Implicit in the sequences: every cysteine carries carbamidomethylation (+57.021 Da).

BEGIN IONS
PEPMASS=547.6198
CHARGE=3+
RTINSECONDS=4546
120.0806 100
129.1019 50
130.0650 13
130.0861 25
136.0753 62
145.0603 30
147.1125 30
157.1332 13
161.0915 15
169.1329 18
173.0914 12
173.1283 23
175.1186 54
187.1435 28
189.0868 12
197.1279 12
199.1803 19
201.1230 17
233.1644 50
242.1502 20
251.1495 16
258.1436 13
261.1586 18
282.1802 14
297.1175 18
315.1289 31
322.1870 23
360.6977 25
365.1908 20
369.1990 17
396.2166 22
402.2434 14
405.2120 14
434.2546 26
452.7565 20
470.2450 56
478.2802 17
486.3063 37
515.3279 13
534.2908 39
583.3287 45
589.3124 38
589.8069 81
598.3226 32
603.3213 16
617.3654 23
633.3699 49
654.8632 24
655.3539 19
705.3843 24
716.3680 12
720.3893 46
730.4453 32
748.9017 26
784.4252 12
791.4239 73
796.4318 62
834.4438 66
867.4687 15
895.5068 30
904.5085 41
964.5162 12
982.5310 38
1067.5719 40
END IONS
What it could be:
1) [Carbamyl]-TSTIQYLAHITGHR 99%
Mods: carbamylation on the N-terminus
Chemical formula: C71H113N23O22
Mass error: -3.3 ppm
Bond coverage: 12 of 13
Species: Homo sapiens
Observed mass: 1639.838 Da
Annotated peaks: 136.0753 = imm Y; 145.0603 = b1; 161.0915 = int(ST-CO); 175.1186 = y1; 189.0868 = int(ST); 242.1502 = int(IQ); 251.1495 = int(HI); 315.1289 = b3-H2O; 322.1870 = int(LAH); 360.6977 = y6++; 369.1990 = y3; 396.2166 = y7++; 405.2120 = int(IQY); 452.7565 = y8++; 470.2450 = y4; 534.2908 = y9++; 583.3287 = y5; 589.3124 = y10-H2O++; 589.8069 = y10-NH3++; 598.3226 = y10++; 654.8632 = y11++; 705.3843 = y12++; 720.3893 = y6; 748.9017 = y13++; 791.4239 = y7; 904.5085 = y8; 1067.5719 = y9
Another precursor seems to contribute: ISVYFPTLR, 2+, precursor 548.31. Ions: 201.1230 = b2; 633.3699 = y5; 796.4318 = y6; 895.5068 = y7; 982.5310 = y8

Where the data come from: Origin (species): Homo sapiens. Experimental condition: run type: fraction series; strain: HEK293; material: cells; dose: 1 mg peptide; fraction: 06. Cleavage enzyme: trypsin. The spectra were recorded with HCD fragmentation.